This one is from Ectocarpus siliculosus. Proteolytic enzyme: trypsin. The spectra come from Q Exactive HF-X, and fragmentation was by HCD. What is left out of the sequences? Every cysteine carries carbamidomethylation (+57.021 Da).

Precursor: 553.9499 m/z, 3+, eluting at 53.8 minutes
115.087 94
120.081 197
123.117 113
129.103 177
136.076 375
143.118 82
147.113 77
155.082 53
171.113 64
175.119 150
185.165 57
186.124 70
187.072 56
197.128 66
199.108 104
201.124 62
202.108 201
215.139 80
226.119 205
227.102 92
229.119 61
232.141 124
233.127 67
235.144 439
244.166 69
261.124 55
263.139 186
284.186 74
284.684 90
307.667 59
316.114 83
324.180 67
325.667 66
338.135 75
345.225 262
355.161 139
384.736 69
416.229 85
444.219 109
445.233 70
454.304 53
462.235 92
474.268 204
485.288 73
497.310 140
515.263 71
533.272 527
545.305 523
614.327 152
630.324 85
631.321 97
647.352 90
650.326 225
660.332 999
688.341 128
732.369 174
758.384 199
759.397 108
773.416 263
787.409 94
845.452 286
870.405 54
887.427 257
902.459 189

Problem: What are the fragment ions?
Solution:
- 120.081: immonium F
- 143.118: internal LG-CO
- 171.113: internal LG
- 175.119: y1
- 187.072: internal AD
- 201.124: internal ID-CO
- 226.119: internal PQ
- 229.119: internal ID
- 232.141: y2
- 316.114: internal DAE
- 345.225: y3
- 355.161: internal PQE
- 444.219: b8^2+
- 462.235: b4
- 474.268: y4
- 515.263: b5-H2O
- 533.272: b5
- 545.305: y5
- 630.324: b6
- 660.332: y6
- 758.384: b7
- 773.416: y7
- 870.405: b8-NH3
- 887.427: b8
- 902.459: y8

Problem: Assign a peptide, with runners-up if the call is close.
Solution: KFADAPQEIDAELGR
Estimated probability: 99%

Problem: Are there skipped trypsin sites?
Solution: Yes; the enzyme missed 1, after K1.

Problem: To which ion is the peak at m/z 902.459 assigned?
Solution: m/z 902.459: y8, the last 8 residues (EIDAELGR), charge 1+.